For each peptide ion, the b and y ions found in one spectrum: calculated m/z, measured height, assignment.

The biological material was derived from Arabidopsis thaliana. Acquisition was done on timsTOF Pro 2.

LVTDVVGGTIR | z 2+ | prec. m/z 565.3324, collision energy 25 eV
503.2936[1000] "y5"
528.3028[444] "b5"
602.3621[572] "y6"
627.3712[672] "b6"
701.4305[494] "y7"
816.4574[355] "y8"
917.5051[828] "y9"

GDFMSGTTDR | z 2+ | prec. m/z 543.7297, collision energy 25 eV
391.1936[514] "y3"
492.2412[1000] "y4"
538.1966[604] "b5"
549.2627[802] "y5"
636.2947[613] "y6"
767.3352[802] "y7"

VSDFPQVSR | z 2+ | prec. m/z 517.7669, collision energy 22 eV
302.1347[550] "b3"
449.2031[513] "b4"
586.3307[1000] "y5"
733.3992[544] "y6"
773.3828[382] "b7"
848.4261[576] "y7"
935.4581[204] "y8"

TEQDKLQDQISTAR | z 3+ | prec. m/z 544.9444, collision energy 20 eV
358.1847[649] "b6^2"
434.2358[298] "y4"
543.7567[665] "b9^2"
547.3198[537] "y5"
600.2988[675] "b10^2"
637.8386[1000] "y11^2"
675.3784[410] "y6"
701.8679[569] "y12^2"
766.3892[638] "y13^2"
1031.5480[149] "y9"
1086.5062[324] "b9"

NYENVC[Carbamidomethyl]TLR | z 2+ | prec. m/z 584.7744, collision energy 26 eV
389.2507[992] "y3"
407.1561[1000] "b3"
549.2814[727] "y4"
648.3497[492] "y5"
762.3927[711] "y6"
891.4353[766] "y7"
1054.4987[422] "y8"

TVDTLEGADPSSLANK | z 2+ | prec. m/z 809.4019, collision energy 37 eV
261.1557[709] "y2"
332.1928[547] "y3"
417.1980[804] "b4"
530.2820[750] "b5"
659.3246[696] "b6"
716.3461[243] "b7"
716.3937[1000] "y7"
787.3832[703] "b8"
831.4207[635] "y8"
902.4102[527] "b9"
902.4578[203] "y9"
959.4792[838] "y10"
1088.5219[480] "y11"
1201.6060[608] "y12"
1302.6536[547] "y13"
1357.6482[392] "b14"
1417.6805[358] "y14"

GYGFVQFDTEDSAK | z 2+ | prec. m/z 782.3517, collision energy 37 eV
425.1819[378] "b4"
524.2504[784] "b5"
650.2991[655] "y6"
652.3090[236] "b6"
765.3261[878] "y7"
799.3774[561] "b7"
912.3945[1000] "y8"
914.4043[466] "b8"
1040.4531[648] "y9"
1139.5215[547] "y10"
1343.6113[284] "y12"

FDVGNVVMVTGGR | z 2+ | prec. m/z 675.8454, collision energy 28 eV
362.1711[374] "b3"
390.2096[519] "y4"
419.1925[540] "b4"
489.2780[273] "y5"
533.2354[668] "b5"
620.3185[433] "y6"
632.3038[471] "b6"
719.3869[1000] "y7"
731.3723[380] "b7"
818.4553[433] "y8"
862.4128[332] "b8"
932.4982[348] "y9"
961.4811[690] "b9"
989.5197[743] "y10"
1088.5881[460] "y11"
1203.6150[294] "y12"

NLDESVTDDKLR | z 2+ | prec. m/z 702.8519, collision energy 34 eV
343.1612[374] "b3"
416.2980[458] "y3"
559.2358[1000] "b5"
747.3995[481] "y6"
846.4680[382] "y7"
933.5000[237] "y8"
1062.5426[237] "y9"
1177.5696[756] "y10"

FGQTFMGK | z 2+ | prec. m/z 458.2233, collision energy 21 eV
204.1343[424] "y2"
333.1557[111] "b3"
335.1747[458] "y3"
434.2034[241] "b4"
482.2432[272] "y4"
583.2908[322] "y5"
711.3494[638] "y6"
768.3709[1000] "y7"